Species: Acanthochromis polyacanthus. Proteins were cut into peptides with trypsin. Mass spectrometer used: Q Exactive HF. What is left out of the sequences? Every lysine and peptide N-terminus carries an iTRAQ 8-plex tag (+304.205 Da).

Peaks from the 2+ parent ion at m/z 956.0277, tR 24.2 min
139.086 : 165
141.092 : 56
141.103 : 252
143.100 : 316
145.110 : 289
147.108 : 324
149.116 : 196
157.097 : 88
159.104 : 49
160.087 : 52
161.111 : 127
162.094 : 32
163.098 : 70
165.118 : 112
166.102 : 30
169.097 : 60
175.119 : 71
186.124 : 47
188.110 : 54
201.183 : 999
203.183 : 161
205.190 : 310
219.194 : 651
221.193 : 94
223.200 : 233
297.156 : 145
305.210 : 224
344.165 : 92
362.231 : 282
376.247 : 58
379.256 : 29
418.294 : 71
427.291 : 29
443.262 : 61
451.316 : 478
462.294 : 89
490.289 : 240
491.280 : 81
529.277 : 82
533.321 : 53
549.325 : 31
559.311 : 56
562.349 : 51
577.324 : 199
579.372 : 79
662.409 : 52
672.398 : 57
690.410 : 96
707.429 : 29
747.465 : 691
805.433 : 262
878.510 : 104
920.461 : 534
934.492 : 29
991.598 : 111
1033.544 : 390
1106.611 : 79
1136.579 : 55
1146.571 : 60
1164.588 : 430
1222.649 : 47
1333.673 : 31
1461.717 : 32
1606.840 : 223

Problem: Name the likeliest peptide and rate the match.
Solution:
1. GQSIDDLMPAQK (confident)

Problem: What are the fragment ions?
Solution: PA-CO internal = 141.103; PA internal = 169.097; PAQ internal = 297.156; tag ion = 305.210; b1 = 362.231; y1 = 451.316; a2 = 462.294; b2 = 490.289; a3 = 549.325; b3-H2O = 559.311; y2-NH3 = 562.349; b3 = 577.324; y2 = 579.372; a4 = 662.409; b4-H2O = 672.398; b4 = 690.410; y4 = 747.465; b5 = 805.433; y5 = 878.510; b6 = 920.461; y6 = 991.598; b7 = 1033.544; y7 = 1106.611; b8-H2O = 1146.571; b8 = 1164.588

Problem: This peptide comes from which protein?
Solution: creatine kinase (CKB, A0A3Q1GU17), residues 429 to 440; the same sequence is also encoded elsewhere (other genes: 2).